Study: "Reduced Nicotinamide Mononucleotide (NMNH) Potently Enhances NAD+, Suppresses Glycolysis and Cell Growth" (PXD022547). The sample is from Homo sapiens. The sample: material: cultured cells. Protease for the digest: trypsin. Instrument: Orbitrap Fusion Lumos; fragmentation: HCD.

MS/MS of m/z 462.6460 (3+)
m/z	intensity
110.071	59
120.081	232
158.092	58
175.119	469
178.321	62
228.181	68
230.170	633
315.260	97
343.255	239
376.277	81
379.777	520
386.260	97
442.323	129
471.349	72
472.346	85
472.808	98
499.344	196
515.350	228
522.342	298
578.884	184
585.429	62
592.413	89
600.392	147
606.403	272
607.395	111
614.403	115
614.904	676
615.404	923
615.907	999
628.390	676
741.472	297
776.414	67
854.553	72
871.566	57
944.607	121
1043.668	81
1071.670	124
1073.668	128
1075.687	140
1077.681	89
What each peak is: 175.119 y1 | 379.777 y4++ | 944.607 y6 | 472.808 y6++ | 1043.668 y7 | 522.342 y7++ | 343.255 b1 | 442.323 b2 | 499.344 b3 | 628.390 b4 | 741.472 b5 | 854.553 b6 | 606.403 b7++ | 158.092 y1-NH3 | 515.350 y2-NH3 | 315.260 a1 | 471.349 a3 | 600.392 a4 | 230.170 whole tag
Call: [+229.1629]-LVGEIIK[+229.1629]R
ID confidence: secure, 99%
Other candidates: none
Monoisotopic mass: 1384.9172 Da
Precursor mass error: -0.7 ppm
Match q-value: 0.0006
Specificity: one end was not made by the enzyme